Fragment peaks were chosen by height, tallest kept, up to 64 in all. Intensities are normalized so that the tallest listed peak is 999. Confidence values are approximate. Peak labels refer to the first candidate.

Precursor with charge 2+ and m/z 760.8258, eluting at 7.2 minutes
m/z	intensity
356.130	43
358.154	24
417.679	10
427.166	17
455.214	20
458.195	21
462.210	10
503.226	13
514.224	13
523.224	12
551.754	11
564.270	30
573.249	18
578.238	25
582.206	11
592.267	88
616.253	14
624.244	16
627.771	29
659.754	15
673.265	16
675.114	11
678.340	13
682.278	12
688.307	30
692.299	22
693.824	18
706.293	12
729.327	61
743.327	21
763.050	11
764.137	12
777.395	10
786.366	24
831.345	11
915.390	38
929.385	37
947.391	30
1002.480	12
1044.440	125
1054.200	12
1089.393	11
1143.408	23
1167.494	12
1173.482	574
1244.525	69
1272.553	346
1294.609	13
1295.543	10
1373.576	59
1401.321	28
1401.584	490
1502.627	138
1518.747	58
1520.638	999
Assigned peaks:
- 929.385: y8
- 455.214: b4
- 592.267: b5 +H
- 729.327: b6 +H
- 786.366: b7 +G
- 915.390: b8 +E
- 458.195: b8++
- 1044.440: b9 +E
- 1173.482: b10 +E
- 1272.553: b11 +V
- 1401.584: b12 +E
- 578.238: b10-H2O++
- 627.771: b11-H2O++
- 692.299: b12-H2O++
Likeliest peptide: PEEVHHGEEEVET, 99%
Chemical formula: C63H93N17O27
Theoretical neutral mass: 1519.6427 Da
Precursor error: -3.7 ppm
Explained intensity: 50%
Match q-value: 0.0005
From protein: Heat shock protein HSP 90-beta (Hsp90ab1, P11499)
Position in protein: 2-14
Measured neutral mass: 1519.637 Da
Residues whose order the peaks leave open: P1-V4

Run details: Organism of origin: Mus musculus. The analysis was done without digesting the sample with a protease. MS/MS acquired on timsTOF Pro.